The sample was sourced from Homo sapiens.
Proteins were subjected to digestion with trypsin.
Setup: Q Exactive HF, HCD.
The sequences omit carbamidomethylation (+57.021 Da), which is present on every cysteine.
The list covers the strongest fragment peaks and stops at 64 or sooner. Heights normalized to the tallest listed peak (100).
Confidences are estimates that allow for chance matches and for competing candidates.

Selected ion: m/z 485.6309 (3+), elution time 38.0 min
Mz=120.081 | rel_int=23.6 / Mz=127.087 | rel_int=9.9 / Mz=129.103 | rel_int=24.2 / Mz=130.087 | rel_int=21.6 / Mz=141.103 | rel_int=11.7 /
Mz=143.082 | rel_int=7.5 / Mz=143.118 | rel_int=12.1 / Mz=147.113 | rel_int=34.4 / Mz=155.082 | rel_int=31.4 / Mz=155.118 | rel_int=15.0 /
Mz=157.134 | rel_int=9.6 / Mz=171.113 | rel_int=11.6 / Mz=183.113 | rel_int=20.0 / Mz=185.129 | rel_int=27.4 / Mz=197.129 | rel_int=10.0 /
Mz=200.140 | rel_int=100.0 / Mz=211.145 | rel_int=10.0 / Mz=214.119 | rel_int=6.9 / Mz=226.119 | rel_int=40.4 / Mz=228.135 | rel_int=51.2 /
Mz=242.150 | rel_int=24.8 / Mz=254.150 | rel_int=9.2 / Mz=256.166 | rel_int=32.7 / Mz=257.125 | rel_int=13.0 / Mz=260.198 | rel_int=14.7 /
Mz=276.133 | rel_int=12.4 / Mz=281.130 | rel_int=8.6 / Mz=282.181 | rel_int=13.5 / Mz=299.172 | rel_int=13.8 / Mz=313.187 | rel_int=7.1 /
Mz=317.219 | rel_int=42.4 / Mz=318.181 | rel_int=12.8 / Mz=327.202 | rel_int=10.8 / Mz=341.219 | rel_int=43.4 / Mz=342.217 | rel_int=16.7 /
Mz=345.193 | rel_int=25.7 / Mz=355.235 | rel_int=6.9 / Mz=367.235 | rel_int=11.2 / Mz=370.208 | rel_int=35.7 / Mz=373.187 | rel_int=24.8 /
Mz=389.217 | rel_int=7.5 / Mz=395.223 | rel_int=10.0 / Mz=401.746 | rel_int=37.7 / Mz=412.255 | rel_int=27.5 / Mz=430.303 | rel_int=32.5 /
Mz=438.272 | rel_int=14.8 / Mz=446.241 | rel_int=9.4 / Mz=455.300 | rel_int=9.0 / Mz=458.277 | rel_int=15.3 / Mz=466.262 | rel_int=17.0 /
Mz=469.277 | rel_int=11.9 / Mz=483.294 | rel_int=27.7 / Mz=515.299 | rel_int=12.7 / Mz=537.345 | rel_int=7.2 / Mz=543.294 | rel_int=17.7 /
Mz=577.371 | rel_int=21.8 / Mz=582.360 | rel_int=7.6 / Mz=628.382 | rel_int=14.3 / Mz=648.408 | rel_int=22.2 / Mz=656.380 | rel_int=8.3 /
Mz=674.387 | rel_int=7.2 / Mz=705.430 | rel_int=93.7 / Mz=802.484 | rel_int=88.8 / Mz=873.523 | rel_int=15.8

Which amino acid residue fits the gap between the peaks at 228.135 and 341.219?
The gap is 113.084, which matches leucine or isoleucine (L/I), residue mass 113.084.

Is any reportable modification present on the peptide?
No, there is none to report.

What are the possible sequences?
NLIAAVAPGAFLGLK, probability 99%

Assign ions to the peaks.
120.081,imm. F
127.087,PG-CO internal
129.103,y1-H2O
130.087,y1-NH3
143.082,AA internal
143.118,AV-CO internal
147.113,y1
155.082,PG internal
157.134,IA-CO internal
171.113,AV internal
185.129,IA internal
200.140,a2
226.119,APG internal
228.135,b2
242.150,AAV internal
256.166,IAA internal
260.198,y2
276.133,GAF internal
313.187,AAVA internal
317.219,y3
318.181,FLG internal
341.219,b3
355.235,IAAV internal
373.187,PGAF internal
389.217,GAFL internal
401.746,y8(2+)
412.255,b4
430.303,y4
455.300,a5
466.262,b5-NH3
483.294,b5
543.294,PGAFLG internal
577.371,y5
582.360,b6
648.408,y6
705.430,y7
802.484,y8
873.523,y9

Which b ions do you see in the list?
b2, b3, b4, b5 and b6.